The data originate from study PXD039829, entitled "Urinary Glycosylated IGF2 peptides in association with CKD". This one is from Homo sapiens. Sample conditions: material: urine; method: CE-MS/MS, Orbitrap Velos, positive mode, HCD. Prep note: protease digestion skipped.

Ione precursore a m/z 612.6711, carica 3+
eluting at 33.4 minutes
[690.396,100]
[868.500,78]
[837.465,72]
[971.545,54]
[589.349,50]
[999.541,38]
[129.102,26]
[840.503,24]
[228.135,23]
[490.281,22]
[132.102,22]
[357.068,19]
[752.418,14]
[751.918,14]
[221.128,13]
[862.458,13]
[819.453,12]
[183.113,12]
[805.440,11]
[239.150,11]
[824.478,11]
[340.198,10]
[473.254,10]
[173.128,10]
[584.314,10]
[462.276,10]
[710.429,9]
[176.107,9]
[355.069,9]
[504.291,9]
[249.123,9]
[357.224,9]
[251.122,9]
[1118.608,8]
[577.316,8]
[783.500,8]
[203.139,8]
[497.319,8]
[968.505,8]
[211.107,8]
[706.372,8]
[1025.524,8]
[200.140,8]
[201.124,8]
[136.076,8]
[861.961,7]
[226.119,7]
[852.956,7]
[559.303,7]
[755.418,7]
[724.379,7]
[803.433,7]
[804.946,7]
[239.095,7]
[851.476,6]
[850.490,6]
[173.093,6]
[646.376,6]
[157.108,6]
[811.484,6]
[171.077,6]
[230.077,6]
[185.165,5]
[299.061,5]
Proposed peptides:
* LNIRVGGTGMFTVRMAL: 0.99
Elemental formula: C80H138N24O21S2
Intensity explained: 73%
From protein: Uromodulin (UMOD, P07911)
Order not shown by the fragments: I3-R4, V5-G7
Peaks accounted for: y_6+ 690.396 | b_9+ 868.500 | y_7+ 837.465 | a_10+ 971.545 | y_5+ 589.349 | b_10+ 999.541 | a_9+ 840.503 | b_2+ 228.135 | y_4+ 490.281 | y_1+ 132.102 | b_14++ iso1 752.418 | b_14++ 751.918 | FT-CO internal 221.128 | y_16++ iso1 862.458 | y_7-H2O+ 819.453 | TV-H2O internal 183.113 | y_4-NH3+ 473.254 | TV-CO internal 173.128 | b_7+ 710.429 | FTVR internal 504.291 | FT internal 249.123 | TVR internal 357.224 | y_2+ 203.139 | b_4+ 497.319 | y_8+ 968.505 | b_2-NH3+ 211.107 | y_9+ 1025.524 | a_2+ 200.140 | TV internal 201.124 | y_16++ 861.961 | b_16++ 852.956 | y_15++ 804.946 | b_9-NH3+ 851.476 | b_9-H2O+ 850.490 | b_8+ 811.484